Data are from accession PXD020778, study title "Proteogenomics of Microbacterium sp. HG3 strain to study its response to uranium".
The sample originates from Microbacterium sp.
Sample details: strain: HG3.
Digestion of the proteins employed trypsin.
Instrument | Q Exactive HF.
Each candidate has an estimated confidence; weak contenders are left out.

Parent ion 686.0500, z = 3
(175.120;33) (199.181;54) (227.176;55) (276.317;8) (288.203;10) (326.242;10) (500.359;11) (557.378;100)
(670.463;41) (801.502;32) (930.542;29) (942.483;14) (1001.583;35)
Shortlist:
1. ILVVDDDTALAEMIGIVLR: 99%
Mods: none; Theoretical neutral mass: 2055.1286 Da; Matched intensity: 98%; Bond coverage: 11 of 18; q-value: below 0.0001
Peak annotations:
(175.120;33) [y(1)] (199.181;54) [a(2)] (227.176;55) [b(2)] (276.317;8) [?] (288.203;10) [y(2)] (326.242;10) [b(3)] (500.359;11) [y(4)] (557.378;100) [y(5)]
(670.463;41) [y(6)] (801.502;32) [y(7)] (930.542;29) [y(8)] (942.483;14) [b(9)] (1001.583;35) [y(9)]